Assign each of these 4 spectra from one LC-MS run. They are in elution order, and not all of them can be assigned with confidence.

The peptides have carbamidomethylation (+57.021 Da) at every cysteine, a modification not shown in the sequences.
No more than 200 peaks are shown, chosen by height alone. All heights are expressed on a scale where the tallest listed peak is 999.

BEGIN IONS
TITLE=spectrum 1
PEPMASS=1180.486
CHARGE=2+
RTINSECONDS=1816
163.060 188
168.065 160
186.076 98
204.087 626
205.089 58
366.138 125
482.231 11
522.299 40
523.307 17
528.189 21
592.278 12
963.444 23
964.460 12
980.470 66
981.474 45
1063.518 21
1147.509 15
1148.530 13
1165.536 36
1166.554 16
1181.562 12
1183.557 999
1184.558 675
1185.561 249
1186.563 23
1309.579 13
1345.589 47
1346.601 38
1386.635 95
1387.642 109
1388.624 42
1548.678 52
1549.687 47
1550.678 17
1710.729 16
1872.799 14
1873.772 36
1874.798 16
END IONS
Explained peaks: none
Match: no reliable match

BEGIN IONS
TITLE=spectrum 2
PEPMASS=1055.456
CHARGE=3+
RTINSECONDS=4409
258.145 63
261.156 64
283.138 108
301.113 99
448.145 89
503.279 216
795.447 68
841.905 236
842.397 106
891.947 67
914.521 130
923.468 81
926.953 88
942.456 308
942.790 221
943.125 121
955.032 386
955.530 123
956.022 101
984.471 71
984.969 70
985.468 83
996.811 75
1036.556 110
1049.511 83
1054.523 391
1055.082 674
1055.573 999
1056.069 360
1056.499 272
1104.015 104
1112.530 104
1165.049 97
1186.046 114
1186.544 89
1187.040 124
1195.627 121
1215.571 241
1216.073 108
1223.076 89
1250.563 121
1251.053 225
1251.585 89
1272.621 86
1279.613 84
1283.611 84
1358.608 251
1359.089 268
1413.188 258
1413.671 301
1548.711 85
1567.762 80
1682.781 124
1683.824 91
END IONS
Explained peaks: none
Match: no peptide assigned

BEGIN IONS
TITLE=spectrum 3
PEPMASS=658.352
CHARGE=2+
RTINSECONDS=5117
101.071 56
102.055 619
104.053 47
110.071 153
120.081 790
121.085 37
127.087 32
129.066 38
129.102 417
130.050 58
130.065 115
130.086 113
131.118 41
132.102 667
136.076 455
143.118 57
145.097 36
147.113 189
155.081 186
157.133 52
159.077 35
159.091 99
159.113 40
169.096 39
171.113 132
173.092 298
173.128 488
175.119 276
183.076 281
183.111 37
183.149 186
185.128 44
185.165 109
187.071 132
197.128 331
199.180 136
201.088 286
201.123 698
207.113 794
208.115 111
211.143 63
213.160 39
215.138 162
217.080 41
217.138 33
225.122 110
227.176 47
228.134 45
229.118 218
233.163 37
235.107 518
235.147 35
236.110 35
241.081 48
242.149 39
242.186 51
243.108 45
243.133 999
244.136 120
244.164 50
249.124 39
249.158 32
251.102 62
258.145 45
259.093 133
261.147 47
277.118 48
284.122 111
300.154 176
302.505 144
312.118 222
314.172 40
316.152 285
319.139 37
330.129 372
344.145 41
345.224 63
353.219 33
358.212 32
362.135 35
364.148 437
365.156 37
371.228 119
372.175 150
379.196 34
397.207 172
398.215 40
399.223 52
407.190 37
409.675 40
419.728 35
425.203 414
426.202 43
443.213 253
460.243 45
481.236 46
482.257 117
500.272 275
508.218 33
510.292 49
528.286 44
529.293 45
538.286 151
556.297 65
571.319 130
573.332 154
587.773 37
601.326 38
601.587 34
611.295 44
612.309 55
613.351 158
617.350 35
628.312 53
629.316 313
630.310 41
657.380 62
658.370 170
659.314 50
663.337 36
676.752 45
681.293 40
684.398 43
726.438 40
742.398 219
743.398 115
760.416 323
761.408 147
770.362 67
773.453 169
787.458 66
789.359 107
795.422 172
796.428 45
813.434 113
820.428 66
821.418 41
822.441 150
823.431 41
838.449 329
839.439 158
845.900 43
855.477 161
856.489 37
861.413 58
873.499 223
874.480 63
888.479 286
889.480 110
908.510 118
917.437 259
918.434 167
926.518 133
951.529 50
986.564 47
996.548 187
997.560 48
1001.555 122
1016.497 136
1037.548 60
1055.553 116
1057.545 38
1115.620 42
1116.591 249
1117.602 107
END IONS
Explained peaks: 147.113 = y1 +K, 243.133 = b2 +EL, 372.175 = b3 +E, 528.286 = b4 +R, 926.518 = b7 +LER, 1055.553 = b8 +E, 129.102 = y1-H2O, 130.086 = y1-NH3, 225.122 = b2-H2O, 908.510 = b7-H2O, 1037.548 = b8-H2O, 102.055 = a1, 215.138 = a2, 244.136 = b2 isotope
Match: ELERLERENK, 40%

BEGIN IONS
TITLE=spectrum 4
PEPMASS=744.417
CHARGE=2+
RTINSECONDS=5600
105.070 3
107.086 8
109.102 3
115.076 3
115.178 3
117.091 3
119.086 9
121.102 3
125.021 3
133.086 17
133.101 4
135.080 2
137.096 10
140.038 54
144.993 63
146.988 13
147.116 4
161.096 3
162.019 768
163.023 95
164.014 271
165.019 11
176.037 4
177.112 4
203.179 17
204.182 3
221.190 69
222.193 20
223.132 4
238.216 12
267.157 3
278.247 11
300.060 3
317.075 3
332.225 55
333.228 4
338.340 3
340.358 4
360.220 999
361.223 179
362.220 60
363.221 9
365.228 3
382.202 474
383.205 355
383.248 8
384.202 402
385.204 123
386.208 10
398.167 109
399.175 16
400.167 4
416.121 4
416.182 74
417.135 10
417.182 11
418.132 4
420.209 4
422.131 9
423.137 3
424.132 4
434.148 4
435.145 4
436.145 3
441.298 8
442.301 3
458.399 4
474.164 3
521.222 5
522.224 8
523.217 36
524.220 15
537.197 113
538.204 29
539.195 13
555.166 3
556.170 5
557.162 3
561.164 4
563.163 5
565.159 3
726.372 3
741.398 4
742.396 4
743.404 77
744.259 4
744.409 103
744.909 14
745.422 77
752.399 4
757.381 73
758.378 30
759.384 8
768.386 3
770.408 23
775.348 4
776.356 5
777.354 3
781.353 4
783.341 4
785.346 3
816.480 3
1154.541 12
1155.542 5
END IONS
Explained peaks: none
Match: no confident match

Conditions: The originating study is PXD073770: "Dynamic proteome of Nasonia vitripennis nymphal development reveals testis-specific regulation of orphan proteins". The biological source of the sample is Nasonia vitripennis. Proteins were cut into peptides with trypsin. Mass spectrometer used: Q Exactive HF.